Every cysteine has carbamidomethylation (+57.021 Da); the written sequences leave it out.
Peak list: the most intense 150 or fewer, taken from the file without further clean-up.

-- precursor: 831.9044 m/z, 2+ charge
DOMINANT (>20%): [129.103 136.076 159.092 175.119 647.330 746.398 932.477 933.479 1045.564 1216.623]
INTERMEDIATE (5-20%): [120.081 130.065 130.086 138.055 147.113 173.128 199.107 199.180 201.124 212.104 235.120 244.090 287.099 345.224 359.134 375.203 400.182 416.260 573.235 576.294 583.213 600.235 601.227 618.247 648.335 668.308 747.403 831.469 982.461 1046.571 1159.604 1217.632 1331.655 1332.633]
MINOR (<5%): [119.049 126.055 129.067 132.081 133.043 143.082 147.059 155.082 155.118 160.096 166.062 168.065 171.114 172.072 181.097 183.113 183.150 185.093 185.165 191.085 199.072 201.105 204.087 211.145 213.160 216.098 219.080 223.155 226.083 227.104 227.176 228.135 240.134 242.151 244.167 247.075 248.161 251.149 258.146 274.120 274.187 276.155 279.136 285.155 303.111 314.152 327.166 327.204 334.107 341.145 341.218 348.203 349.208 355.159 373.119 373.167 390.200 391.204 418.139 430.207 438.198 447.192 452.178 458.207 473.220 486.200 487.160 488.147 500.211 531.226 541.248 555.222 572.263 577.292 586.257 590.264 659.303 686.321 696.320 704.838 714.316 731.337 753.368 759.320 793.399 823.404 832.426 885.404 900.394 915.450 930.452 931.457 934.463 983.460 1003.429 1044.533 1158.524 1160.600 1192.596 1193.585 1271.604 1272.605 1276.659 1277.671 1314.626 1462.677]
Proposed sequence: LSMDGNLWVACAAVR
How sure: confident
Chemical formula: C71H115N21O21S2
Precursor mass error: -4.5 ppm
Matched intensity: 56%
Bonds covered: 13 of 14
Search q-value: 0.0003
Protein: Strictosidine synthase conserved region domain-containing protein (M513_07435, A0A085NCC8)
Neutral mass: 1661.794 Da
Residues whose order the peaks leave open: L1-S2
Fragment assignments:
m/z 175.119: y1 +R
m/z 274.187: y2 +V
m/z 345.224: y3 +A
m/z 416.260: y4 +A
m/z 576.294: y5 +C
m/z 647.330: y6 +A
m/z 746.398: y7 +V
m/z 932.477: y8 +W
m/z 1045.564: y9 +L
m/z 1159.604: y10 +N
m/z 1216.623: y11 +G
m/z 1331.655: y12 +D
m/z 1462.677: y13 +M
m/z 201.124: b2 +LS
m/z 447.192: b4 +MD
m/z 731.337: b7 +GNL
m/z 915.450: y8-NH3
m/z 1314.626: y12-NH3
m/z 183.113: b2-H2O
m/z 314.152: b3-H2O
m/z 486.200: b5-H2O
m/z 601.227: b6-NH3
m/z 714.316: b7-NH3
m/z 900.394: b8-NH3
m/z 173.128: a2
m/z 823.404: precursor-NH3^2
m/z 143.082: int AA
m/z 171.114: int VA
m/z 172.072: int GN
m/z 191.085: int SM-CO
m/z 219.080: int SM
m/z 228.135: int NL
m/z 242.151: int AAV
m/z 247.075: int MD
m/z 285.155: int GNL
m/z 287.099: int DGN
m/z 303.111: int ACA
m/z 334.107: int SMD
m/z 400.182: int DGNL
m/z 418.139: int MDGN
m/z 133.043: imm. C(cam)
m/z 159.092: imm. W
m/z 160.096: imm. W 13C
m/z 577.292: y5 13C
m/z 648.335: y6 13C
m/z 747.403: y7 13C
m/z 933.479: y8 13C
m/z 1046.571: y9 13C
m/z 1160.600: y10 13C
m/z 1217.632: y11 13C

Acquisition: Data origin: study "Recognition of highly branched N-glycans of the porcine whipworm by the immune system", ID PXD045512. The biological material was derived from Trichuris suis. Digested with trypsin. The instrument used was Q Exactive.